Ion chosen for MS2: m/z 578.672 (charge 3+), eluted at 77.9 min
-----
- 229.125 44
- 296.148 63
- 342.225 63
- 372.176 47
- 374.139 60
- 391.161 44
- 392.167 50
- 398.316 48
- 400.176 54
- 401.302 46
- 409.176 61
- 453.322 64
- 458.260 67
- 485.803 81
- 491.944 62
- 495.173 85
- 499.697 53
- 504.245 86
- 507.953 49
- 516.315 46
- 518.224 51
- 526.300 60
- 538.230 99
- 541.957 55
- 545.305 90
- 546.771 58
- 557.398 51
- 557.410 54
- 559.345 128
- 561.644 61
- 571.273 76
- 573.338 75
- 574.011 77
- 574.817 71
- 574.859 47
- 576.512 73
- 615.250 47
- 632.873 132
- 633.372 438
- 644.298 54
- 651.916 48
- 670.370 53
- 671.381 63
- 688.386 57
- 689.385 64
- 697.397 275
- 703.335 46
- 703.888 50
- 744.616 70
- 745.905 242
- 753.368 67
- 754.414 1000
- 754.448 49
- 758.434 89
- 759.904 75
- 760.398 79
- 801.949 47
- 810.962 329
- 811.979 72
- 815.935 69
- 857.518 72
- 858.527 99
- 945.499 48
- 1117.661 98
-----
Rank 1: LLNEFFLNVKDLLR [confident]
Modifications: none
Intensity explained: 45%
Bond coverage: 8 of 13
Stretches of unproven order: N8-K10, D11-R14
Fragment matches: 754.41 = y12++ | 810.96 = y13++ | 697.40 = y11++ | 745.91 = y12-NH3++ | 632.87 = y10++ | 559.35 = y9++ | 538.23 = int. NEFF | 1117.66 = y9 | 504.25 = int. LNEF | 485.80 = y8++ | 857.52 = y7 | 688.39 = y11-H2O++ | 801.95 = y13-H2O++ | 516.32 = y4 | 391.16 = int. NEF

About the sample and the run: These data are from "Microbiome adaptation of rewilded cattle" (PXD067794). The sample comes from Bos taurus. The study examines the gut microbiome of a herd of rewilded cattle foraging on forest plants, grasses and seaweeds, using metagenomics, metaproteomics and plant DNA sequencing. Faecal samples from one collection period were analysed by metaproteomics to see which forages are digested and how microbial functions look. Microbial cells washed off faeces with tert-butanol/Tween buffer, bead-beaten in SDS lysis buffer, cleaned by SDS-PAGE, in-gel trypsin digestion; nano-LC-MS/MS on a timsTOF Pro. The sample: material: feces; setting: rewilded free-ranging herd, forest and coastal foraging; extract: microbial cell protein, in-gel tryptic digest. Digested with trypsin. Data were collected on timsTOF Pro.